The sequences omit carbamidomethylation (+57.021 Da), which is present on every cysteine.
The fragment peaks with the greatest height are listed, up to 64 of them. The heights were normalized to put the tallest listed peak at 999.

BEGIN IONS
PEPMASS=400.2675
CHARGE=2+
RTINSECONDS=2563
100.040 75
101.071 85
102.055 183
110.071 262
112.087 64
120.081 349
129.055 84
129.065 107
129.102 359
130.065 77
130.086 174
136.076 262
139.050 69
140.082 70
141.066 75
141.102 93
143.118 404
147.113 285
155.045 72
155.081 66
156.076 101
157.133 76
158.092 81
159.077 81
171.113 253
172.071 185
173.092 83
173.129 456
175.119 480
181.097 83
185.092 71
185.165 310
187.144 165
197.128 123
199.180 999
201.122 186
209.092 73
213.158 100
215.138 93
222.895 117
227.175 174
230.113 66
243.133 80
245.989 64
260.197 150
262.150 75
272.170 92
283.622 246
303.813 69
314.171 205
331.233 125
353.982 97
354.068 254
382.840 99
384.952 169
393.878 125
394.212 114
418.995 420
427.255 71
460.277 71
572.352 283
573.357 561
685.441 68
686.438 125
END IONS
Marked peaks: E immonium at 102.055 | y_1-H2O at 129.102 | y_1-NH3 at 130.086 | y_1 at 147.113 | a_2 at 199.180 | b_2 at 227.175 | y_2 at 260.197 | LEA internal at 314.171 | y_3 at 331.233 | ILEA internal at 427.255 | y_4 at 460.277 | y_5 at 573.357 | y_6 at 686.438
Best match: LILEALK (95%)
Modifications: none
Monoisotopic mass: 798.5215 Da
Bonds covered: 6 of 6
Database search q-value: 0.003
Measured neutral mass: 798.520 Da
Order not shown by the fragments: none

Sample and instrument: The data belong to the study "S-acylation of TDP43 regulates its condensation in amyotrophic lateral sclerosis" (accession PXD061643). Sample species: Homo sapiens. Experimental condition: strain: SH-SY5Y; material: cells; genotype: TurboID-TDP43 C244A mutant; extract: streptavidin pull-down. The proteins had been digested by trypsin. Setup: Q Exactive, HCD.